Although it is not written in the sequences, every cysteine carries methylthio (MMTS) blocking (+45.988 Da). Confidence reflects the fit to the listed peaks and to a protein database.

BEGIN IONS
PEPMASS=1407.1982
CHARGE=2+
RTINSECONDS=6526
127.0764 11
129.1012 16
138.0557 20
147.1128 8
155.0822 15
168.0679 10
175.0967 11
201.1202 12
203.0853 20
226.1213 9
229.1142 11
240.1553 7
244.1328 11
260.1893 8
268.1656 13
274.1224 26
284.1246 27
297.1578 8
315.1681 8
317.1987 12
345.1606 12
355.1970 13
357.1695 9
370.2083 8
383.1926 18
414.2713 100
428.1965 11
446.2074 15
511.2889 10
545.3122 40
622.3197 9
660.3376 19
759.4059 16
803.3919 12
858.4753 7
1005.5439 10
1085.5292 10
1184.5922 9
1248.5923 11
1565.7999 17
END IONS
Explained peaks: y(1) +K 147.1128, y(4) +PGL 414.2713, y(5) +M 545.3122, y(6) +D 660.3376, y(7) +V 759.4059, y(8) +V 858.4753, y(9) +F 1005.5439, y(14) 1565.7999, y(21)(2+) 1184.5922, b(2) +AM 203.0853, b(3) +A 274.1224, b(4) +A 345.1606, b(5) +T 446.2074, b(11) 1085.5292, b(12) +Y 1248.5923, y(1)-18 129.1012, b(5)-18 428.1965, internal PG 155.0822, internal PGL 268.1656, internal PAD 284.1246, internal PADV 383.1926, internal PADVK 511.2889
Candidates, best first:
* AMAATPADVKEYPNSYVFVVDMPGLK | confident
Modifications: none
Molecular formula: C128H197N29O38S2
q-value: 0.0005
Measured neutral mass: 2812.382 Da

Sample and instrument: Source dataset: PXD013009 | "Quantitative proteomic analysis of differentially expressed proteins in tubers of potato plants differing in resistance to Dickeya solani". Organism: Solanum tuberosum. Lyophilized tuber tissue solubilized in ammonium bicarbonate/SDS, acetone precipitated, Lys-C and trypsin digested; nanoACQUITY BEH C18 nano-LC (5-35% acetonitrile, 180 min) coupled to Q Exactive, data-dependent MS/MS. Experimental condition: material: tuber tissue. Enzymatic digestion was performed using trypsin. Mass spectrometer: Q Exactive.